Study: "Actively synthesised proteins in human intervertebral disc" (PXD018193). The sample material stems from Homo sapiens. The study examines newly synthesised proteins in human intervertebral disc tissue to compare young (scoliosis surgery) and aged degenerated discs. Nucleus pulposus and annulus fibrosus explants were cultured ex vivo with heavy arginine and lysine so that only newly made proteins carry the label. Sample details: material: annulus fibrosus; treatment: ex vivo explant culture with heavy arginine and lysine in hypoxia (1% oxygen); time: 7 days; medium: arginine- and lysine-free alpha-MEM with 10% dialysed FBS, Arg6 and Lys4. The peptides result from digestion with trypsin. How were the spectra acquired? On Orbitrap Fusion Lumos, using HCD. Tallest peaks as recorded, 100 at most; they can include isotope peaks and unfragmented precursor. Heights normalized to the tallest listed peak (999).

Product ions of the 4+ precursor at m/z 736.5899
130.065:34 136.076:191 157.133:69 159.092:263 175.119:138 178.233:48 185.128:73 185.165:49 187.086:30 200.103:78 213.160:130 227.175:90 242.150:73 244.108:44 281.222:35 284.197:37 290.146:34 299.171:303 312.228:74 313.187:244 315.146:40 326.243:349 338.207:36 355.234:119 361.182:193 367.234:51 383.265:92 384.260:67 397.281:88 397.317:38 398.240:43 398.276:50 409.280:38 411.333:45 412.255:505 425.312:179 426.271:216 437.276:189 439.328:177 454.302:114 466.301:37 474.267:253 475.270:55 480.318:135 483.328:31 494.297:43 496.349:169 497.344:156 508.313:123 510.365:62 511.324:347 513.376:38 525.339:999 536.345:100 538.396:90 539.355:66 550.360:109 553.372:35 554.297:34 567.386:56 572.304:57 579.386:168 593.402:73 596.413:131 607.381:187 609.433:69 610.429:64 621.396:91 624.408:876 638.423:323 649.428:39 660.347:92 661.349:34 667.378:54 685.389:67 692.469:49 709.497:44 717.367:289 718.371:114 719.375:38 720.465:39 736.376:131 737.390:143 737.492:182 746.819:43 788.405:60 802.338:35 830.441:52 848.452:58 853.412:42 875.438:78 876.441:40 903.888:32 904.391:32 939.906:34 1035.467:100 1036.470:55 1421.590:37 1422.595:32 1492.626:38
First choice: no reliable match
Neutral mass: 2942.330 Da